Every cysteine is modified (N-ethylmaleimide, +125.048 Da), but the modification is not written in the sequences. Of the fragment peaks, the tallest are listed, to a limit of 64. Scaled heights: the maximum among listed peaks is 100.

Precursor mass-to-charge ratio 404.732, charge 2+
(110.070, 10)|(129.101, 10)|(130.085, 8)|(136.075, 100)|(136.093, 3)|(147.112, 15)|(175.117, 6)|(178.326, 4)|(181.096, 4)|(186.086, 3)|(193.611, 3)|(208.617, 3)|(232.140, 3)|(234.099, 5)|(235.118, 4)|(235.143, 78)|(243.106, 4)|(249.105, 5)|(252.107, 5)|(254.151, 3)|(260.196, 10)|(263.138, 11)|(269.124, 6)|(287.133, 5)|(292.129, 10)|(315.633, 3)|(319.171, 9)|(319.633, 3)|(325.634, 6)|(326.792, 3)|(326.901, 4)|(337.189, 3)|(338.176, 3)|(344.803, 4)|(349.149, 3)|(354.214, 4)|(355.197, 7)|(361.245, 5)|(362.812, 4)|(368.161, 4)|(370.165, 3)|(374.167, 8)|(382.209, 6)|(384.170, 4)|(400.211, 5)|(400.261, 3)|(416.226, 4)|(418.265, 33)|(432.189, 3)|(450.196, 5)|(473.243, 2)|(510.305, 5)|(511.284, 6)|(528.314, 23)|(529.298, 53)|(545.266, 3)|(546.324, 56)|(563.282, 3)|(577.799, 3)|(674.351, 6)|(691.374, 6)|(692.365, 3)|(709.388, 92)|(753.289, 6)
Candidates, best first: {"VYQGTLK": "99%"}
Modified residues: none; Calculated monoisotopic mass: 807.4491 Da; Cleavages seen: 6 of 6; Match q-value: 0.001; Precursor neutral mass: 807.449 Da; Stretches of unproven order: none
Explained peaks: 129.101 [y1-H2O] | 130.085 [y1-NH3] | 136.075 [imm. Y] | 147.112 [y1] | 186.086 [internal QG] | 235.143 [a2] | 260.196 [y2] | 263.138 [b2] | 269.124 [internal QGT-H2O] | 287.133 [internal QGT] | 292.129 [internal YQ] | 349.149 [internal YQG] | 355.197 [y6^2] | 361.245 [y3] | 374.167 [b3-NH3] | 418.265 [y4] | 450.196 [internal YQGT] | 528.314 [y5-H2O] | 529.298 [y5-NH3] | 546.324 [y5] | 691.374 [y6-H2O] | 692.365 [y6-NH3] | 709.388 [y6]

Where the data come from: Organisms in this study: Yarrowia lipolytica and Rhodotorula toruloides. Recorded for this sample: strain: IFO0880; material: cells; method: label-free data-dependent acquisition, Orbitrap Fusion Lumos. Proteolysis was carried out with trypsin. Fragmentation used: HCD.